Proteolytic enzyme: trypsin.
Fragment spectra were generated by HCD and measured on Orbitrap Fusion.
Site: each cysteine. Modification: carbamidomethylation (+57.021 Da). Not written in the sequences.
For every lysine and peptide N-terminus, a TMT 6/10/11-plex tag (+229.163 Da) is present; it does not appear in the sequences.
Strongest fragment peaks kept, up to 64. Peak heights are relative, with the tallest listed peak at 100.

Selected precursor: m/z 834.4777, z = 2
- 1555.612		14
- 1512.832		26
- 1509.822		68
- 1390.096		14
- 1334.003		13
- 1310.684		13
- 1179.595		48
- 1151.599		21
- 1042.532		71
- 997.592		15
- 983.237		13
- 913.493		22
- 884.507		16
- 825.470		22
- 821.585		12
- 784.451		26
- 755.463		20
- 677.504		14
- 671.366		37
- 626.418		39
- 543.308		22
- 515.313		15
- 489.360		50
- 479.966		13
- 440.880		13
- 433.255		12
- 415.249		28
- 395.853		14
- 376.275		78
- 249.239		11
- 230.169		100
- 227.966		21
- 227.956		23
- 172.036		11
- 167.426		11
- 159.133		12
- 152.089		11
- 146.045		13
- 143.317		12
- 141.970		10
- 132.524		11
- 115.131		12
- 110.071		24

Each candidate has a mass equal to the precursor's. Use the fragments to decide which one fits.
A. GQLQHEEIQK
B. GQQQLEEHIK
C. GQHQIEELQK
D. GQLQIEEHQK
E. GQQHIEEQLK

Option B.

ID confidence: high
Labelled peaks: intact tag 230.169, y1 376.275, b7 1042.532, y2 489.360, b8 1179.595, y3 626.418, b4 671.366, b2 415.249, b5 784.451, imm H 110.071, b6 913.493, b3 543.308, prec-H2O++ 825.470, a8 1151.599, y4 755.463, y5 884.507, y6 997.592, a3 515.313